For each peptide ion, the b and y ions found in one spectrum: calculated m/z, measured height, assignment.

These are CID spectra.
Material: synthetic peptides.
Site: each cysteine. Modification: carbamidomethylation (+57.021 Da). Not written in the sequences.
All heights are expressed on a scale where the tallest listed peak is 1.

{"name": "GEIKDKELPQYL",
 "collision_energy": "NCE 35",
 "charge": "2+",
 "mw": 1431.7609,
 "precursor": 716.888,
 "mz": [295.165, 300.155, 423.224, 428.250, 457.253, 503.266, 520.277, 543.277, 567.314, 569.809, 623.856, 633.361, 651.340, 671.372, 688.377, 762.403, 800.415, 890.498, 913.499, 1005.525, 1010.552, 1133.620, 1138.610, 1246.704],
 "i": [0.060, 0.050, 0.020, 0.020, 0.040, 0.070, 0.790, 0.090, 0.200, 0.180, 0.770, 0.190, 0.640, 0.070, 0.070, 0.010, 0.100, 0.090, 1.000, 0.270, 0.060, 0.070, 0.150, 0.010],
 "ion": ["y2", "b3", "y3", "b4", "b8^2", "y8^2", "y4", "b5", "y9^2", "b10^2", "y10^2", "y5", "b11^2", "b6", "y11^2", "y6", "b7", "y7", "b8", "y8", "b9", "y9", "b10", "y10"]}

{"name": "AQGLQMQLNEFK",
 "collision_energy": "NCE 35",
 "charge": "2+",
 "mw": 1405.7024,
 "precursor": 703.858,
 "mz": [200.103, 257.124, 294.181, 370.208, 423.224, 455.229, 498.267, 519.258, 537.267, 575.800, 604.311, 629.308, 650.351, 668.340, 757.366, 778.409, 870.450, 909.450, 984.493, 1037.508, 1113.536, 1150.593, 1207.614, 1260.604],
 "i": [0.030, 0.160, 0.210, 0.160, 0.100, 0.020, 0.140, 0.060, 0.460, 0.040, 0.130, 0.160, 0.380, 0.150, 0.110, 0.440, 0.200, 0.870, 0.100, 0.880, 0.220, 0.110, 1.000, 0.130],
 "ion": ["b2", "b3", "y2", "b4", "y3", "y7^2", "b5", "y8^2", "y4", "y9^2", "y10^2", "b6", "y5", "y11^2", "b7", "y6", "b8", "y7", "b9", "y8", "b10", "y9", "y10", "b11"]}

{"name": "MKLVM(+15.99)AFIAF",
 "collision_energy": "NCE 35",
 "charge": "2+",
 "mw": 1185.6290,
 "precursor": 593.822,
 "mz": [237.123, 260.143, 350.207, 373.227, 419.222, 472.295, 475.764, 497.276, 511.282, 528.302, 568.313, 619.331, 690.368, 715.348, 814.417, 837.436, 927.501, 950.520, 1021.557, 1055.596],
 "i": [0.250, 0.050, 0.090, 0.070, 0.030, 0.150, 0.120, 0.420, 1.000, 0.440, 0.100, 0.130, 0.120, 0.110, 0.020, 0.250, 0.030, 0.660, 0.660, 0.110],
 "ion": ["y2", "b2", "y3", "b3", "b7^2", "b4", "b8^2", "y4", "b9^2", "y9^2", "y5", "b5", "b6", "y6", "y7", "b7", "y8", "b8", "b9", "y9"]}

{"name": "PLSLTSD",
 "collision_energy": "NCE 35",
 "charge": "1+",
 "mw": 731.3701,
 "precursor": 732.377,
 "mz": [211.144, 221.077, 298.176, 322.124, 411.260, 435.209, 512.308, 522.241, 599.340, 635.325],
 "i": [0.065, 0.054, 0.419, 0.161, 0.538, 0.108, 1.000, 0.355, 0.581, 0.054],
 "ion": ["b2", "y2", "b3", "y3", "b4", "y4", "b5", "y5", "b6", "y6"]}

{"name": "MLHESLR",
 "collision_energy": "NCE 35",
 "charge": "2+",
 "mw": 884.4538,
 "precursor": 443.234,
 "mz": [175.119, 245.132, 288.203, 321.172, 375.235, 377.714, 382.191, 504.278, 511.233, 641.337, 754.421],
 "i": [0.020, 0.030, 0.010, 1.000, 0.080, 0.110, 0.100, 0.200, 0.030, 0.240, 0.030],
 "ion": ["y1", "b2", "y2", "y5^2", "y3", "y6^2", "b3", "y4", "b4", "y5", "y6"]}

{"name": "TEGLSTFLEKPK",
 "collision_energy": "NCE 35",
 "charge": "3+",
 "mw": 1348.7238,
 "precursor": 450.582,
 "mz": [186.634, 231.098, 288.119, 307.697, 372.261, 381.231, 475.271, 501.303, 531.813, 560.324, 614.387, 624.845, 736.351],
 "i": [0.010, 0.170, 0.010, 0.030, 0.020, 0.020, 0.050, 0.060, 0.040, 1.000, 0.040, 0.060, 0.010],
 "ion": ["y3^2", "b2", "b3", "y5^2", "y3", "y6^2", "y8^2", "y4", "y9^2", "y10^2", "y5", "y11^2", "b7"]}

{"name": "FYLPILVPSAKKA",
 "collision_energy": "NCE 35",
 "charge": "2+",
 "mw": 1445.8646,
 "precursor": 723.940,
 "mz": [218.150, 311.139, 417.282, 424.223, 463.805, 504.314, 512.332, 521.276, 568.874, 601.367, 615.368, 634.360, 650.405, 679.416, 700.435, 747.444, 813.519, 846.512, 926.603, 943.565, 1023.656, 1101.634, 1136.740, 1229.729],
 "i": [0.010, 0.340, 0.010, 0.100, 0.020, 0.030, 0.380, 0.050, 0.400, 0.460, 0.040, 0.140, 0.090, 0.640, 0.300, 0.060, 0.160, 0.160, 0.060, 0.020, 1.000, 0.030, 0.070, 0.040],
 "ion": ["y2", "b2", "y4", "b3", "y9^2", "y5", "y10^2", "b4", "y11^2", "y6", "b11^2", "b5", "y12^2", "b12^2", "y7", "b6", "y8", "b7", "y9", "b8", "y10", "b10", "y11", "b11"]}

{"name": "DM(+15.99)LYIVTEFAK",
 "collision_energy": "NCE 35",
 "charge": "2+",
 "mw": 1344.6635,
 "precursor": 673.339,
 "mz": [218.150, 263.070, 298.158, 365.218, 376.154, 485.766, 494.261, 539.217, 542.308, 595.309, 615.826, 652.301, 694.377, 751.370, 807.461, 852.417, 970.524, 981.460, 1083.609, 1128.528, 1199.565],
 "i": [0.034, 0.207, 0.034, 0.092, 0.207, 0.034, 0.207, 0.494, 0.322, 0.460, 0.080, 0.793, 0.724, 0.218, 1.000, 0.115, 0.805, 0.103, 0.552, 0.046, 0.103],
 "ion": ["y2", "b2", "y5^2", "y3", "b3", "y8^2", "y4", "b4", "y9^2", "y5", "y10^2", "b5", "y6", "b6", "y7", "b7", "y8", "b8", "y9", "b9", "b10"]}

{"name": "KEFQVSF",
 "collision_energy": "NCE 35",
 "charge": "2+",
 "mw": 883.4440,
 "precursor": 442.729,
 "mz": [166.086, 253.118, 258.145, 316.674, 352.187, 360.190, 405.213, 480.245, 533.272, 627.314, 632.340, 719.372],
 "i": [0.490, 0.740, 0.020, 0.020, 0.210, 0.250, 0.080, 0.070, 0.230, 0.090, 1.000, 0.930],
 "ion": ["y1", "y2", "b2", "b5^2", "y3", "b6^2", "b3", "y4", "b4", "y5", "b5", "b6"]}

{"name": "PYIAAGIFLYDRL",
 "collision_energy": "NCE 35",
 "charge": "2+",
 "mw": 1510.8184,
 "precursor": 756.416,
 "mz": [261.123, 288.203, 374.207, 403.230, 445.245, 516.282, 566.293, 569.816, 573.303, 626.358, 679.377, 686.387, 690.869, 707.890, 826.446, 833.456, 939.530, 946.540, 996.551, 1067.588, 1109.603, 1138.625, 1224.630, 1251.710, 1414.773],
 "i": [0.230, 0.060, 0.250, 0.150, 0.170, 0.250, 0.330, 0.010, 0.230, 0.030, 0.330, 0.380, 0.580, 0.020, 0.870, 0.210, 0.250, 0.190, 1.000, 0.530, 0.090, 0.630, 0.070, 0.310, 0.020],
 "ion": ["b2", "y2", "b3", "y3", "b4", "b5", "y4", "y10^2", "b6", "y11^2", "y5", "b7", "b12^2", "y12^2", "y6", "b8", "y7", "b9", "y8", "y9", "b10", "y10", "b11", "y11", "y12"]}